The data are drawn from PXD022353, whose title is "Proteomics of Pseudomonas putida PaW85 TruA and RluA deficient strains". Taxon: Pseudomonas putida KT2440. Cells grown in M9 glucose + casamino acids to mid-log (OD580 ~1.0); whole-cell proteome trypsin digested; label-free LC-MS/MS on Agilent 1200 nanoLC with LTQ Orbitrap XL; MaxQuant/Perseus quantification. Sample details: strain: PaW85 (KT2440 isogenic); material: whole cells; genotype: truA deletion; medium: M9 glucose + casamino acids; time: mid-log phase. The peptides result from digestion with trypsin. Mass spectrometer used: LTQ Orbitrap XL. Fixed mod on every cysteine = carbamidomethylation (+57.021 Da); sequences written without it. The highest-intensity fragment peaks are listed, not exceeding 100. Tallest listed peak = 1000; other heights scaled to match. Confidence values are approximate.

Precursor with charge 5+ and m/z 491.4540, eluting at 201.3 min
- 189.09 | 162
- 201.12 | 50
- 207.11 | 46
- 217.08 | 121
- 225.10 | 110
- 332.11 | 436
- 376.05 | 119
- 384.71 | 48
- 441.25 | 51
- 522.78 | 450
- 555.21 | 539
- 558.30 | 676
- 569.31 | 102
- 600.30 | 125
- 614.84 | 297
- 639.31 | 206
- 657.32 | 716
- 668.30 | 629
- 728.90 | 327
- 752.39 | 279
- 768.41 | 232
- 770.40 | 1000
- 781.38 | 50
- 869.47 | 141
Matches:
1. SHQSDLISEDILAYLAQHERK [99%]
Modified residues: none | Chemical formula: C106H169N31O36 | Monoisotopic mass: 2452.2347 Da | Intensity explained: 62% | Backbone bonds with an ion: 11 of 20 | Order not shown by the fragments: S1-H2, Q3-D5, S8-E9, D10-I11, A16-Q17, H18-K21
Annotation:
mz,ion
569.31,y4
768.41,y6
384.71,y6++
441.25,y7++
522.78,y8++
558.30,y9++
614.84,y10++
728.90,y12++
225.10,b2
555.21,b5
668.30,b6
781.38,b7
189.09,int. SE-CO
201.12,int. IS
217.08,int. SE
332.11,int. SED